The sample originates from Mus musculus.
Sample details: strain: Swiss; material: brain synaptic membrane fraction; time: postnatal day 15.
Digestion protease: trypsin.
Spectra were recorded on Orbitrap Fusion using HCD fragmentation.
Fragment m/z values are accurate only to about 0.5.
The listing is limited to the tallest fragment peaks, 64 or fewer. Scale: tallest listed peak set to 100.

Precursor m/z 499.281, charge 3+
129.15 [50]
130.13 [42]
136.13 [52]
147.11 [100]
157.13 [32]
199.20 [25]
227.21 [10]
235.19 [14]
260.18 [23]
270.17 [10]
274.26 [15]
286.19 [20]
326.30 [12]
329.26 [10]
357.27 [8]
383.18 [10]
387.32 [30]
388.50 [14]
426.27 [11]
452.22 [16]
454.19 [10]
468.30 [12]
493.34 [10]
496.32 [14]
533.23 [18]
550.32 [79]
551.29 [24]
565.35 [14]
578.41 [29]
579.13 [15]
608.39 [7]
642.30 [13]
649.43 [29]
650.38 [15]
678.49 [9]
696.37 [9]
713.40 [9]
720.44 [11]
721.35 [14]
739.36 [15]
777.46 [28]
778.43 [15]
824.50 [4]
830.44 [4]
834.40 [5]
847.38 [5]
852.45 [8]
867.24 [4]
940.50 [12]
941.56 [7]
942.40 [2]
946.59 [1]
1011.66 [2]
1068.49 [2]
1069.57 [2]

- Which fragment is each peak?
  [(274.26, "y2 +VR"), (387.32, "y3 +L"), (550.32, "y4 +Y"), (649.43, "y5 +V"), (720.44, "y6 +A"), (777.46, "y7 +G"), (940.50, "y8 +Y"), (1011.66, "y9 +A"), (1068.49, "y10 +G"), (227.21, "b2 +LI"), (847.38, "b9"), (946.59, "b10 +V"), (157.13, "y1-H2O"), (533.23, "y4-NH3"), (468.30, "b5-NH3"), (830.44, "b9-NH3"), (199.20, "a2"), (286.19, "a3"), (493.34, "prec-H2O^3+"), (136.13, "imm Y"), (551.29, "y4 iso1"), (650.38, "y5 iso1"), (778.43, "y7 iso1"), (941.56, "y8 iso1"), (1069.57, "y10 iso1")]

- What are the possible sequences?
  LISNGAYGAVYLVR
Probability correct: 99%

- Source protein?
  Microtubule-associated serine/threonine-protein kinase 3 (Mast3, Q3U214), residues 394 to 407 (shared; other genes: 1).